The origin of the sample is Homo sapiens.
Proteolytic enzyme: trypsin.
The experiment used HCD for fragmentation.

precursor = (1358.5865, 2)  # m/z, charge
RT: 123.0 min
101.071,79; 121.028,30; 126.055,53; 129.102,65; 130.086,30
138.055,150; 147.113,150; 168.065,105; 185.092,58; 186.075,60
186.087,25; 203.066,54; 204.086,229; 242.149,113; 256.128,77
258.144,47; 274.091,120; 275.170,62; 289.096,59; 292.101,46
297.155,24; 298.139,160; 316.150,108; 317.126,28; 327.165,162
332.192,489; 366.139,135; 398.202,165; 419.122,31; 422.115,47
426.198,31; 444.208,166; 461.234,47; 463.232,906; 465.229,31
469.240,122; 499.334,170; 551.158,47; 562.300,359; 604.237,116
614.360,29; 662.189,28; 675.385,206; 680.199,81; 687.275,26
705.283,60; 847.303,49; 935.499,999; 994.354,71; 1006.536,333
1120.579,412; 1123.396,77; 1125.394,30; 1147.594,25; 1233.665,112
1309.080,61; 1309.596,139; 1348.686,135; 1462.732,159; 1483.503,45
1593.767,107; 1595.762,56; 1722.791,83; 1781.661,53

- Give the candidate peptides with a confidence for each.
  - DSLQC[Carbamidomethyl]TC[Carbamidomethyl]EEMNDINAPYLVMGQK	99%

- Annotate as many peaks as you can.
  101.071 [immonium Q] | 129.102 [y1-H2O] | 130.086 [y1-NH3] | 147.113 [y1] | 186.087 [NA internal] | 203.066 [b2] | 242.149 [LQ internal] | 258.144 [y2-NH3] | 275.170 [y2] | 289.096 [QC[Carbamidomethyl] internal] | 298.139 [b3-H2O] | 316.150 [b3] | 317.126 [MGQ internal] | 332.192 [y3] | 419.122 [C[Carbamidomethyl]EE internal] | 422.115 [C[Carbamidomethyl]TC[Carbamidomethyl] internal] | 426.198 [b4-H2O] | 444.208 [b4] | 463.232 [y4] | 551.158 [C[Carbamidomethyl]TC[Carbamidomethyl]E internal] | 562.300 [y5] | 604.237 [b5] | 675.385 [y6] | 687.275 [b6-H2O] | 705.283 [b6] | 847.303 [b7-H2O] | 935.499 [y8] | 994.354 [b8] | 1006.536 [y9] | 1120.579 [y10] | 1123.396 [b9] | 1233.665 [y11] | 1348.686 [y12] | 1462.732 [y13] | 1483.503 [b12] | 1593.767 [y14] | 1781.661 [b15]

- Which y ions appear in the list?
  y1, y2, y3, y4, y5, y6, y8, y9, y10, y11, y12, y13 and y14.

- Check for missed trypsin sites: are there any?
  The peptide contains none.

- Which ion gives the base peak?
  At m/z 935.499: y8, corresponding to the last 8 residues (PYLVMGQK), charge 1+.